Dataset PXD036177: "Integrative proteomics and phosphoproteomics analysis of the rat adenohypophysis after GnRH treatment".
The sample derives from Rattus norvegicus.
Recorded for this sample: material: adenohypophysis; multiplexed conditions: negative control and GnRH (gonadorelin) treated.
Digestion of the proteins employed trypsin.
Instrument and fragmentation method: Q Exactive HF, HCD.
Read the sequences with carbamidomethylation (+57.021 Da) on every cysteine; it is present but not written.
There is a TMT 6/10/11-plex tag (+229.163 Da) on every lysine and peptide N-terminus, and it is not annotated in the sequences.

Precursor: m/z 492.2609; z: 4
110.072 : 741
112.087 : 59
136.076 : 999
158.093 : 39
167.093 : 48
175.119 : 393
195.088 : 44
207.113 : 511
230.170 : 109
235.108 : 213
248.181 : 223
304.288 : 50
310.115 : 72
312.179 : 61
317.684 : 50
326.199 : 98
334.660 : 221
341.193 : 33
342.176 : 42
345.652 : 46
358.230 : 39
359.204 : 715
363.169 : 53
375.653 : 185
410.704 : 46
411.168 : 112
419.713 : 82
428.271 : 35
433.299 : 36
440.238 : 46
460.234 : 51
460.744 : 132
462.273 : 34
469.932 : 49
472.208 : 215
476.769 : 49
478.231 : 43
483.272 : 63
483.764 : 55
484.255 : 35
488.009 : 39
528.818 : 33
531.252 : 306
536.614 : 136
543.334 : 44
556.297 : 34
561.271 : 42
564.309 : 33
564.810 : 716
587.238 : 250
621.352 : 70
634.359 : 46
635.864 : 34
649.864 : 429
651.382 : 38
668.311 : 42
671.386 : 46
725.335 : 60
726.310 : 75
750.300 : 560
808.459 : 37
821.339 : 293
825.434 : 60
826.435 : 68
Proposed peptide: QHRPPPADLGHGDPSR, secure
Mods: only the fixed ones; Chemical formula: C81[13C]4H133N28[15N]O25; Monoisotopic mass: 1965.0132 Da; Error: +0.7 ppm; Matched intensity: 50%; Bonds covered: 9 of 15; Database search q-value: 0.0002; Precursor neutral mass: 1965.014 Da; Order taken from the database: H2-R3, P6-D8, G12-D13, P14-S15
Interpreted peaks: H immonium at 110.072, R-17 immonium at 112.087, y_1-17 at 158.093, int. GH-28 at 167.093, y_1 at 175.119, int. GH at 195.088, cleaved tag at 230.170, int. HGD at 310.115, b_3-17^2 at 317.684, b_3^2 at 326.199, y_6^2 at 334.660, y_3-18 at 341.193, y_3-17 at 342.176, b_1 at 358.230, y_3 at 359.204, y_7^2 at 363.169, y_8-18^2 at 410.704, y_8^2 at 419.713, int. PPPAD at 478.231, precursor-17^4 at 488.009, y_5 at 531.252, b_13^3 at 536.614, b_8-17^2 at 556.297, y_11^2 at 561.271, b_8^2 at 564.810, b_9^2 at 621.352, b_3-17 at 634.359, b_10^2 at 649.864, y_6 at 668.311, y_7 at 725.335